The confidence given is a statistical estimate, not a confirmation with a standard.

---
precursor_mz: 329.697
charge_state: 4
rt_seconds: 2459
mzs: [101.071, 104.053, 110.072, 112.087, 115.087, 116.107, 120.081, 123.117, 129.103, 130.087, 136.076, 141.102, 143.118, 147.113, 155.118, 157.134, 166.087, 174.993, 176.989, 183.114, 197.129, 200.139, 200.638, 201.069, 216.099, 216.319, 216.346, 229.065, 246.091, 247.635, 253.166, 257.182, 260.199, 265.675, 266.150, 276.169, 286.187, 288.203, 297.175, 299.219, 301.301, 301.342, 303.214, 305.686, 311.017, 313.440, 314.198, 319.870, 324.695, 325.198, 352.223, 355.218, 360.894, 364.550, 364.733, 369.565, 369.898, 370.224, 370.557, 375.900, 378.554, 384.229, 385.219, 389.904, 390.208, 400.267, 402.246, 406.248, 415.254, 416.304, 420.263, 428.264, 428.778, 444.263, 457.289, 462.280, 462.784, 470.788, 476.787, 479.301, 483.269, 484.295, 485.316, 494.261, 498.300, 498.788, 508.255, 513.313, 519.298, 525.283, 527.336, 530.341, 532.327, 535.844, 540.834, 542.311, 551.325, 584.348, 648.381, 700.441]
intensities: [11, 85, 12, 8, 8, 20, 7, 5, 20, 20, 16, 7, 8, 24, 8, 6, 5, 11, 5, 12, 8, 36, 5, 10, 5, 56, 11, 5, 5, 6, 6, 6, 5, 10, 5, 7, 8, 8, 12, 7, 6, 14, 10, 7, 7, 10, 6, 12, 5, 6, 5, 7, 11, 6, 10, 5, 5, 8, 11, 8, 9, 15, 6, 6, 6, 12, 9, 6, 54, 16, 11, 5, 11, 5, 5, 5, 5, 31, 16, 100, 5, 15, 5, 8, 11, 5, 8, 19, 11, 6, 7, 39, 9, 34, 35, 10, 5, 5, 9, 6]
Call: MNLTRGINLRK [confident, 99%]
Modified residues: none
Bonds covered: 7 of 10
Protein match: 26S proteasome regulatory subunit 8 (Psmc5, P62196)
Location: 336-346
Protein's organism: Mus musculus
Observed mass: 1314.759 Da
Residues the ladder does not order: M1-N2, G6-I7, N8-L9
Ions assigned: y1 = 147.113, y2 = 303.214, y4 = 530.341, y4^2 = 265.675, y6 = 700.441, y7^2 = 428.778, y7^3 = 286.187, y8^2 = 479.301, y8^3 = 319.870, y9^2 = 535.844, b2 = 246.091, y1-18 = 129.103, y1-17 = 130.087, y3-17^2 = 200.139, y4-17 = 513.313, y7-17^2 = 420.263, y8-17^2 = 470.788, y10-17^2 = 584.348, b2-17 = 229.065, LTRG internal = 428.264, imm(M) = 104.053, imm(R-17) = 112.087

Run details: The sample originates from Mus musculus. Sample details: strain: C57BL/10J; extract: SDS lysate, MED FASP LysC and trypsin digest. Proteins were subjected to digestion with trypsin. MS2 spectra: HCD, acquired on Q Exactive HF.